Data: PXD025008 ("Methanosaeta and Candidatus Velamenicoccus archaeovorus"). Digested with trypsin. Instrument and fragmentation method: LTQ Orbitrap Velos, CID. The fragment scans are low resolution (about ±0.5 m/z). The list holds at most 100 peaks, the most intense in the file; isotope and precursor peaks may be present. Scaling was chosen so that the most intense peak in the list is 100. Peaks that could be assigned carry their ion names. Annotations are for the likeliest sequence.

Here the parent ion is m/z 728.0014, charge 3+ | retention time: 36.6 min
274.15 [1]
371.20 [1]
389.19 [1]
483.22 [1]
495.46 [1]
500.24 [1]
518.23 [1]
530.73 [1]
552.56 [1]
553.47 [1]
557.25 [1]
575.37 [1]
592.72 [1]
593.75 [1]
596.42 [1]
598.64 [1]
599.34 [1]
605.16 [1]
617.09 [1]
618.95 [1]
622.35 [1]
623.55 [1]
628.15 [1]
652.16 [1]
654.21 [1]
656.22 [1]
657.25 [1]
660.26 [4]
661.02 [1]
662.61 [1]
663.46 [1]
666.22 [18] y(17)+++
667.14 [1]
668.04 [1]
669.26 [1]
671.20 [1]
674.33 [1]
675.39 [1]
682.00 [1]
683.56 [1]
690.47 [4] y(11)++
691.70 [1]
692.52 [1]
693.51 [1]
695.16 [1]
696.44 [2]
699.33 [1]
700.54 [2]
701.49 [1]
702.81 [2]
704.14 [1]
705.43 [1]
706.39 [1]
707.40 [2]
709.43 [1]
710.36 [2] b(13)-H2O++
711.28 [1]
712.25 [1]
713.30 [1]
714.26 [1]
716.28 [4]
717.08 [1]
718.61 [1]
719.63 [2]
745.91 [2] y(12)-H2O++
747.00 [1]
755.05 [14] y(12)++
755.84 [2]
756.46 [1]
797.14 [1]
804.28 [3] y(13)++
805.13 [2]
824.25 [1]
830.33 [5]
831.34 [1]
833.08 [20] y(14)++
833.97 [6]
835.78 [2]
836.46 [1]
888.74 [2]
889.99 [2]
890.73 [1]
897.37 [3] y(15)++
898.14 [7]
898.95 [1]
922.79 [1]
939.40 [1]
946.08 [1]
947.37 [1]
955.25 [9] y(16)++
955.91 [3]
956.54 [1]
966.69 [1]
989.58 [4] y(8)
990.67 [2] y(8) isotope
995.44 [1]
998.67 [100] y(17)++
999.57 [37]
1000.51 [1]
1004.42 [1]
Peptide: SVSDEGVEM[+15.9949]ENEDSLTLRR, near certain
Mods: oxidation on M9 | Monoisotopic mass: 2180.9856 Da | Precursor mass error: -1.5 ppm | Cleavages seen: 8 of 18 | Observed mass: 2180.982 Da | Order not shown by the fragments: S1-V2, M9-N11, E12-R19